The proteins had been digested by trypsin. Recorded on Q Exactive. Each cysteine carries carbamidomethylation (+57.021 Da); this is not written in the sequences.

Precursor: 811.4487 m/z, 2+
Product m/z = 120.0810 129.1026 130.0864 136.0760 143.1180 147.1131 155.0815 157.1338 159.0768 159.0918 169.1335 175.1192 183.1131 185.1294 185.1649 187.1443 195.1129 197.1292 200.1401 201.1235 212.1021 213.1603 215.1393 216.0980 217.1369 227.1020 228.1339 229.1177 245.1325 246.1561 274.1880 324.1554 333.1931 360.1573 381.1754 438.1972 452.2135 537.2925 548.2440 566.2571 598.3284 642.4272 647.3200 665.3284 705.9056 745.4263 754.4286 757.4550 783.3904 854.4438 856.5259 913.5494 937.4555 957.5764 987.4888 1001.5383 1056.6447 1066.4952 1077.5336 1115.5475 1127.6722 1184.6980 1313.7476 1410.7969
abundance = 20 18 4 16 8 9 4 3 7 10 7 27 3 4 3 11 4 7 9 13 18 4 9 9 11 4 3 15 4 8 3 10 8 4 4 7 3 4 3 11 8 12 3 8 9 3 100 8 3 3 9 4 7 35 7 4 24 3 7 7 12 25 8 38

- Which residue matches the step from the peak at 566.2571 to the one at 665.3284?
  The two peaks differ by 99.0713; this matches valine (V), residue mass 99.0684.

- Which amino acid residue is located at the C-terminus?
  It is arginine (R).

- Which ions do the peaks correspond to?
  * 155.0815 = internal GP
* 157.1338 = internal AL-CO
* 175.1192 = y1
* 183.1131 = internal VT-H2O
* 185.1294 = internal AL
* 185.1649 = internal LV-CO
* 195.1129 = internal PP
* 201.1235 = internal VT
* 212.1021 = b3
* 213.1603 = internal LV
* 227.1020 = internal PE
* 228.1339 = internal GAV
* 246.1561 = y2
* 324.1554 = internal PPE
* 381.1754 = internal GPPE
* 438.1972 = b5
* 452.2135 = internal PPEGA
* 548.2440 = b7-H2O
* 566.2571 = b7
* 642.4272 = y6
* 647.3200 = b8-H2O
* 665.3284 = b8
* 705.9056 = y14^2
* 745.4263 = y15-H2O^2
* 754.4286 = y15^2
* 757.4550 = y7
* 856.5259 = y8
* 957.5764 = y9
* 1056.6447 = y10
* 1127.6722 = y11
* 1184.6980 = y12
* 1313.7476 = y13
* 1410.7969 = y14

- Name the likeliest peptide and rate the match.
  GGPPEGAVTVDALVLAR
Confidence in the match: 0.99
Next best: n/a

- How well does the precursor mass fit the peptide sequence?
  Referenced to the computed m/z of 811.4490, the error is -0.4 ppm.